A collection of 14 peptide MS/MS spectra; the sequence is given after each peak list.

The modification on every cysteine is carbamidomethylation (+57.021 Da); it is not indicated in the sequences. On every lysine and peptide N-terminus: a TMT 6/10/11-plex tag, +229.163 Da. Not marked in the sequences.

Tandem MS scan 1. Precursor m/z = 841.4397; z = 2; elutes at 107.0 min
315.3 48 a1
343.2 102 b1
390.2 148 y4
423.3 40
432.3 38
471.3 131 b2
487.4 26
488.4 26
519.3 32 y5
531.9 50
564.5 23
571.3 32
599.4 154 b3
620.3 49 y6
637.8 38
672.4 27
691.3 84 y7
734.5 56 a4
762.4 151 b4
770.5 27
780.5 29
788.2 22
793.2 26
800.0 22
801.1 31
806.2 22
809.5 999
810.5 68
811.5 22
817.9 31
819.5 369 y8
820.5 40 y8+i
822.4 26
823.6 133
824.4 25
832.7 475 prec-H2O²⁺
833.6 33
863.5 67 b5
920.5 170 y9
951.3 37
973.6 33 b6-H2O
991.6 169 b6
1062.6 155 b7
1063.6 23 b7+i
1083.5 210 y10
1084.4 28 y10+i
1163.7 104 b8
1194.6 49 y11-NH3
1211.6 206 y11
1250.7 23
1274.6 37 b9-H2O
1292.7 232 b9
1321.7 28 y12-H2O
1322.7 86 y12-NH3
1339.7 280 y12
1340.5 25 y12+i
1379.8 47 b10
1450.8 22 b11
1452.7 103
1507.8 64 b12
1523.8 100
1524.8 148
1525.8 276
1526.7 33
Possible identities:
1) LQQYTQATESAGR: firm, 99%

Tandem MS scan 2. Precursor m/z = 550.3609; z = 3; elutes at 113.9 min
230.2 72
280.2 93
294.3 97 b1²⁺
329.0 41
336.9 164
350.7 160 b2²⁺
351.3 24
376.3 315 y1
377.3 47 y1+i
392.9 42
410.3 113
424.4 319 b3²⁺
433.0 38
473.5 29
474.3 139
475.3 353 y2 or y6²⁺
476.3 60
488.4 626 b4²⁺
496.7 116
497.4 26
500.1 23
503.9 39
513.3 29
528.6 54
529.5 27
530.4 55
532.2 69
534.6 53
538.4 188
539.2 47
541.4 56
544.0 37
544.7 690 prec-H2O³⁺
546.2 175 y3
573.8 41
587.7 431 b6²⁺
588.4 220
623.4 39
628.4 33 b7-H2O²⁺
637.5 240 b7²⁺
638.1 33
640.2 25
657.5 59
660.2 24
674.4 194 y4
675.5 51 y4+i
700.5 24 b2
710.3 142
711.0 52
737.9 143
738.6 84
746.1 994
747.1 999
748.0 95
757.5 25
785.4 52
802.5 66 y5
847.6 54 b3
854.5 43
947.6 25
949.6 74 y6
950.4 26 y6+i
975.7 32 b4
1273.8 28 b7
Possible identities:
1) KIFQQAVK: firm, 99%

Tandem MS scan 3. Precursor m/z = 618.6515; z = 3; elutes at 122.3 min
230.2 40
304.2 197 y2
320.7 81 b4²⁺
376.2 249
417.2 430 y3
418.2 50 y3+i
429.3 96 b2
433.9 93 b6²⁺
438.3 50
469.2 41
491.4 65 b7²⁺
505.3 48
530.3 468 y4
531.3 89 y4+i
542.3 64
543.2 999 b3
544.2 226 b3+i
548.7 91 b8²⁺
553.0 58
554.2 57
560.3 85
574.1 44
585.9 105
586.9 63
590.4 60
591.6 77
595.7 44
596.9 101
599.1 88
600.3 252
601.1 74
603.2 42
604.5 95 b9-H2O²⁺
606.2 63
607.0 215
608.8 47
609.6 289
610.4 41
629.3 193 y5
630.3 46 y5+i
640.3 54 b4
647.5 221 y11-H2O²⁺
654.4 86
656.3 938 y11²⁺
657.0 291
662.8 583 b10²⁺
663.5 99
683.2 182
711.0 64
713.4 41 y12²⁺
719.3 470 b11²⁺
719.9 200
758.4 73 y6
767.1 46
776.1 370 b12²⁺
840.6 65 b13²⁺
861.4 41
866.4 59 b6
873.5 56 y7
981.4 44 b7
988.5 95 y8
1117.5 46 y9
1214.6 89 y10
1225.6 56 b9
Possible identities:
1) AQNPPEDDEVLIER: firm, 99%

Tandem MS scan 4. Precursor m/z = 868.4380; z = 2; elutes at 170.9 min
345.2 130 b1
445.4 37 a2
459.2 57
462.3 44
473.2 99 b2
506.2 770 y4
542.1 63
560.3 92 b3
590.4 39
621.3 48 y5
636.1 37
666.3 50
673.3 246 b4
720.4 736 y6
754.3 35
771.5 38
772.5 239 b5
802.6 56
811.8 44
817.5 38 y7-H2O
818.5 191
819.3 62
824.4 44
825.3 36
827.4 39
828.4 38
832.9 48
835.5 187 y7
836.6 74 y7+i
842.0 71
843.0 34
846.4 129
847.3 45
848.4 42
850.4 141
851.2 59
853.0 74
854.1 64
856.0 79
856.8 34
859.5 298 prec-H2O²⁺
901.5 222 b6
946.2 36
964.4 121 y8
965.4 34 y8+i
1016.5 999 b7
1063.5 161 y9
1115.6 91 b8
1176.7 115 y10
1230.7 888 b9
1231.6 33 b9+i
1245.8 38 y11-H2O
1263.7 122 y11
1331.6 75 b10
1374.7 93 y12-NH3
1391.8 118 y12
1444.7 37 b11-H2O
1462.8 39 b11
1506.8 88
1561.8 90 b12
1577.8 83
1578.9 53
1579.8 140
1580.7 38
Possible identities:
1) DQSLVEDVDTMVR: firm, 99%

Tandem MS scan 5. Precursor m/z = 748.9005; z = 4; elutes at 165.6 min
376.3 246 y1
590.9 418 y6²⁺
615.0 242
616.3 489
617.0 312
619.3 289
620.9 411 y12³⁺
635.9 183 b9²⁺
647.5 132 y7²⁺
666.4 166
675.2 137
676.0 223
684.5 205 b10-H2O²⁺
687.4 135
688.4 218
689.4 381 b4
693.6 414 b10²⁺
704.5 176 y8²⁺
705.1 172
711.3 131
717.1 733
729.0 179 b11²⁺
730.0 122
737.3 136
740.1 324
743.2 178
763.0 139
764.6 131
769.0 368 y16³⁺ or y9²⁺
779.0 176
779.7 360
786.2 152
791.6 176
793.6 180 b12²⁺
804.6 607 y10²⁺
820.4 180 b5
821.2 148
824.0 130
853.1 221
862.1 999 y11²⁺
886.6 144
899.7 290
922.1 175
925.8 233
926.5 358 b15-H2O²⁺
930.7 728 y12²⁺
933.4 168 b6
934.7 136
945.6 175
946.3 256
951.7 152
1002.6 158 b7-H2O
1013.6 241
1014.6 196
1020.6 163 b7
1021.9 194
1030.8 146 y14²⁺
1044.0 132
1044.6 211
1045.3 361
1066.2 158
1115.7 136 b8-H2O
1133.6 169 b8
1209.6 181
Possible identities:
1) CGIEMLSLHDAENLGKENFK: firm, 99%

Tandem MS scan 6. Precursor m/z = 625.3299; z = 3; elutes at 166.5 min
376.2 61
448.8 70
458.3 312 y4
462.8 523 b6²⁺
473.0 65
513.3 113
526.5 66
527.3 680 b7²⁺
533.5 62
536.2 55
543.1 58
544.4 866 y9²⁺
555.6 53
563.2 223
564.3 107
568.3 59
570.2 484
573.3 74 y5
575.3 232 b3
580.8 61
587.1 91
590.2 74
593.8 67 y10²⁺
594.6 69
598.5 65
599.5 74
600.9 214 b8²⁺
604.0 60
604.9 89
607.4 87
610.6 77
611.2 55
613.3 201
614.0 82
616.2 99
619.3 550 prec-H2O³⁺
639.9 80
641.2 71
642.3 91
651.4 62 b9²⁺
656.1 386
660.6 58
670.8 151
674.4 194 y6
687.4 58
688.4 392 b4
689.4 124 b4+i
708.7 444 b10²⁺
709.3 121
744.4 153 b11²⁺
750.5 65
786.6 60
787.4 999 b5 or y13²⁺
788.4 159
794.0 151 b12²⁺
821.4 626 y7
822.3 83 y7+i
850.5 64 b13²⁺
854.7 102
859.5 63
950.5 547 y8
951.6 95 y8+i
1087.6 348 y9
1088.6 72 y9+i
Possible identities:
1) ACNLVHEFTDAVIR: firm, 99%

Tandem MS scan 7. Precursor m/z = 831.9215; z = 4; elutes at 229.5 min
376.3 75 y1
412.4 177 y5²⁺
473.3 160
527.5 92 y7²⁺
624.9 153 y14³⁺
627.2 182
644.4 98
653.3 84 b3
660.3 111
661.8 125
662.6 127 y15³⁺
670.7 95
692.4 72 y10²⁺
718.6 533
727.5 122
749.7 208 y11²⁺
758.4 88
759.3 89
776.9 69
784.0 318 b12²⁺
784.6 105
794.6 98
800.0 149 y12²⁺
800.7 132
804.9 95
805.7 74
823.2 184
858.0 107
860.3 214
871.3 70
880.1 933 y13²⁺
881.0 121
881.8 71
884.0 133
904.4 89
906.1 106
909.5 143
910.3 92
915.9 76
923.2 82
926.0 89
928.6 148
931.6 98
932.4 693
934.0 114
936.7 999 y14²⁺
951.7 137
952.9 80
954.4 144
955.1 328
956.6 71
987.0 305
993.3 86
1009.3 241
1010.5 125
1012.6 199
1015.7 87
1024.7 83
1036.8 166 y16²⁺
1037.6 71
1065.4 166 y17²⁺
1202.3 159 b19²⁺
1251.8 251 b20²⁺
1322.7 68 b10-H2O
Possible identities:
1) FYIQGGDWGSLICTNMAQMVPNHVK: firm, 99%

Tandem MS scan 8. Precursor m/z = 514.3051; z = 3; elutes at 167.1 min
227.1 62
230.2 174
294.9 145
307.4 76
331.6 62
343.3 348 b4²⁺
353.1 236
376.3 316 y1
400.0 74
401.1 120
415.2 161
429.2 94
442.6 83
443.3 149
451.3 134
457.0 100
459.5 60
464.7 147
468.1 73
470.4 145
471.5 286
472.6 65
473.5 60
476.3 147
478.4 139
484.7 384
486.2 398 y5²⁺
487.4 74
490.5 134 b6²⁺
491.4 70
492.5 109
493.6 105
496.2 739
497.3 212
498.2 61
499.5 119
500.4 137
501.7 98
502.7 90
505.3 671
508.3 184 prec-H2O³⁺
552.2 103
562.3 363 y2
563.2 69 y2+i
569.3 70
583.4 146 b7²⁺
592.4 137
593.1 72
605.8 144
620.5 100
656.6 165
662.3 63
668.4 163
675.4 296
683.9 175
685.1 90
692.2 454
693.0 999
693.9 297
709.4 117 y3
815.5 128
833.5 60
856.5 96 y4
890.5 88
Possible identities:
1) AIRDFFWK: firm, 99%

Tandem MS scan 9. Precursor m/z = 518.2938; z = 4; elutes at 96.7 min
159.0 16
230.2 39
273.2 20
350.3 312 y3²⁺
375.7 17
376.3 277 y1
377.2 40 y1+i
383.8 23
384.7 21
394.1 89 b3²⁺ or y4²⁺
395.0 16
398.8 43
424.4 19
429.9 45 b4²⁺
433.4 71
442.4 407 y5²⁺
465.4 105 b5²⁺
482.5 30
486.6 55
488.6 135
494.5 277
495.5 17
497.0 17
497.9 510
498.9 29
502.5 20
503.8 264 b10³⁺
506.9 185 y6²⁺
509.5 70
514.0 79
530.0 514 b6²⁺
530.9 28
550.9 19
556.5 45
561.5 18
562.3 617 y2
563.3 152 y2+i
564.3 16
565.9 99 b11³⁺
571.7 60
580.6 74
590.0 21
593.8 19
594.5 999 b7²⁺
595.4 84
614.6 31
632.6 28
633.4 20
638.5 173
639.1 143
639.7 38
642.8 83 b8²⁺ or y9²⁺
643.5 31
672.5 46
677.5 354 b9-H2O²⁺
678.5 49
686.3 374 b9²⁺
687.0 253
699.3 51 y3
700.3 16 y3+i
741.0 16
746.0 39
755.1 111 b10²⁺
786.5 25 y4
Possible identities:
1) AKEAAEEPSHWK: firm, 99%

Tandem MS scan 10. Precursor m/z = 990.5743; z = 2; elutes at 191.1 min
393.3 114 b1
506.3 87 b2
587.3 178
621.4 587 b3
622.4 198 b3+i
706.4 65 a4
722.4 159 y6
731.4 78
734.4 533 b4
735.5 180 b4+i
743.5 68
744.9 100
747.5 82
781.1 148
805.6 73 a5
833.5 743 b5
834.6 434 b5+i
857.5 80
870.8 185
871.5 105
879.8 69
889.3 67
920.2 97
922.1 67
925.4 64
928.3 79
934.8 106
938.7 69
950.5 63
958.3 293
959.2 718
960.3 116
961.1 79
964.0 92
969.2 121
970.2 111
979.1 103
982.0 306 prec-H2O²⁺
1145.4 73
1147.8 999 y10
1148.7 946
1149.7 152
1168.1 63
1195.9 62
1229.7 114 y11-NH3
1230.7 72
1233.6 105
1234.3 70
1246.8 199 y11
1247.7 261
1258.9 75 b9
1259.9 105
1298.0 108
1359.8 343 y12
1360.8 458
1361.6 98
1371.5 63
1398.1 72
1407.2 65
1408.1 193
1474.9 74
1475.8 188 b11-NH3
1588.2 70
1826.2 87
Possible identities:
1) YIDLVPTNLPHLVTR: firm, 99%

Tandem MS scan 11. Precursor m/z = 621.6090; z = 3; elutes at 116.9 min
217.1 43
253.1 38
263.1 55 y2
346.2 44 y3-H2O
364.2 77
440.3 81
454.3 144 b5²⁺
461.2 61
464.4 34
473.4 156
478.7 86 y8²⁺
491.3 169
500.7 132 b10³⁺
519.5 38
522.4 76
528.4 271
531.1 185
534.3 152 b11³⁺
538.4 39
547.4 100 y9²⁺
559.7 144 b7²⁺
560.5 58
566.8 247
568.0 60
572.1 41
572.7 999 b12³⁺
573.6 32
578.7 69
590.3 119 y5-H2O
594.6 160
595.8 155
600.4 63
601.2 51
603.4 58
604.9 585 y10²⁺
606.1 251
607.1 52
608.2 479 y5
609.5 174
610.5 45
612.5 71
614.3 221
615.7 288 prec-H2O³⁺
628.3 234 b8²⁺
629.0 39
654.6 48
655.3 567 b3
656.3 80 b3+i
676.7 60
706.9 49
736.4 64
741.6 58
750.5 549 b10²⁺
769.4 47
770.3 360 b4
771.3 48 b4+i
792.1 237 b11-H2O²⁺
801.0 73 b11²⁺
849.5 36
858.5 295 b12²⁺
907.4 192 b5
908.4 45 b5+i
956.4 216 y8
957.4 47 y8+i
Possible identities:
1) YFDDHPNHPFTDE: firm, 99%

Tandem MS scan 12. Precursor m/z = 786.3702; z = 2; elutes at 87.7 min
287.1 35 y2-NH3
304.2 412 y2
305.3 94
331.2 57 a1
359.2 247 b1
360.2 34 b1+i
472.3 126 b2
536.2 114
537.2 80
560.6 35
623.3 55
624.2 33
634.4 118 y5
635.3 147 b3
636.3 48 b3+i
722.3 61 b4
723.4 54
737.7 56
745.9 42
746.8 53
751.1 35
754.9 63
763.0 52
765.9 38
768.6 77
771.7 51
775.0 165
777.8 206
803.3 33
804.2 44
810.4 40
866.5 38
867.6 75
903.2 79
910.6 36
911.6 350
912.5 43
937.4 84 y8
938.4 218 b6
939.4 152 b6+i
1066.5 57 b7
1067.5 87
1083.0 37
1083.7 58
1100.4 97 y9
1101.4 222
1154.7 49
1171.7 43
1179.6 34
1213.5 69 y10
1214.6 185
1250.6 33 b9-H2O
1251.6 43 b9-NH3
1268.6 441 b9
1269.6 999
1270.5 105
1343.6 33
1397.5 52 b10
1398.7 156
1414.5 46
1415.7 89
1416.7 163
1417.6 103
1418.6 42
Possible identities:
1) EIYSSEQSDER: firm, 99%

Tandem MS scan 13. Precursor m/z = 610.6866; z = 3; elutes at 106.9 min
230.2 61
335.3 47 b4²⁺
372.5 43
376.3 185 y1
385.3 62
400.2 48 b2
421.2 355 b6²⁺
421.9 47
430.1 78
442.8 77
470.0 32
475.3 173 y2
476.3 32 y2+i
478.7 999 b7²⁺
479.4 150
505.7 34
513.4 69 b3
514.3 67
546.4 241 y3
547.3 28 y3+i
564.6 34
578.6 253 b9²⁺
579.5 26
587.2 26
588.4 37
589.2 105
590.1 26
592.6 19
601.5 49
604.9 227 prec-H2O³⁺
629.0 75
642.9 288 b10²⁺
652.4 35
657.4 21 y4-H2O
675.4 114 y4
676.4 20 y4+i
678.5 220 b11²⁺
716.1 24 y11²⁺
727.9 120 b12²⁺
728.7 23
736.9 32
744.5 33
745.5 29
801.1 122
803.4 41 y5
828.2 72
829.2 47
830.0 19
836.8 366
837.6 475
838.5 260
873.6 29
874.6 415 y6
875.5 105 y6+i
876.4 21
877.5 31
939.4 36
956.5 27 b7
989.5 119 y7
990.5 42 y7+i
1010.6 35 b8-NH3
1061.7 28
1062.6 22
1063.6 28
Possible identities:
1) GILRGDDAQEAVK: firm, 99%

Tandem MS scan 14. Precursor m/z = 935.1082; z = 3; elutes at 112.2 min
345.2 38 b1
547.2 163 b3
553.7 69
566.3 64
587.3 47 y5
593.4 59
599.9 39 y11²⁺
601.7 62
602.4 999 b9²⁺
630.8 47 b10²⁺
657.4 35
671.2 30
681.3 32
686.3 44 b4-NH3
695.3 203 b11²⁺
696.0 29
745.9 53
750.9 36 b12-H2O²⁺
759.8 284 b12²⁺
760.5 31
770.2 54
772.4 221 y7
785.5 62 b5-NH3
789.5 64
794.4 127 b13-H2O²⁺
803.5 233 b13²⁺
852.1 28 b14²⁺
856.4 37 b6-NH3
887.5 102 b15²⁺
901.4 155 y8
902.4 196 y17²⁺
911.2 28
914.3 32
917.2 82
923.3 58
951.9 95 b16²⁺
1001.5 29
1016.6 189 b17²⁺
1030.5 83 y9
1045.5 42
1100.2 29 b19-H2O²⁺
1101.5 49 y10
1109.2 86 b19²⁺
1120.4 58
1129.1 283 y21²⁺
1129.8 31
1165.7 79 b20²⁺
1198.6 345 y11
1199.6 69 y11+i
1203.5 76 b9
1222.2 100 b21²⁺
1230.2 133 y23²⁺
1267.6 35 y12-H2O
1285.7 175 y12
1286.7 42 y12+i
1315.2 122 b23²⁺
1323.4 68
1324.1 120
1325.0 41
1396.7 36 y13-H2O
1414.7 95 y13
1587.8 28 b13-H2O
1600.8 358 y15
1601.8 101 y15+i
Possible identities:
1) DSDRVAQSDGEESPAEEGQLLGER: firm, 99%

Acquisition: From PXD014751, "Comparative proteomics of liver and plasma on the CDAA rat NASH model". The sample was prepared from Rattus norvegicus. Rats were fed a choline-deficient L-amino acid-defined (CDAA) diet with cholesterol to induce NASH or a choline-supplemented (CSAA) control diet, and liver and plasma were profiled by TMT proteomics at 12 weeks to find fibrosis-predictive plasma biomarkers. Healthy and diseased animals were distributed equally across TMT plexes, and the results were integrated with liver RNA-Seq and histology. Enzymatic digestion was performed using trypsin. Data were collected with CID fragmentation on Orbitrap Fusion Lumos. MS2 resolution: low (0.5 m/z tolerance).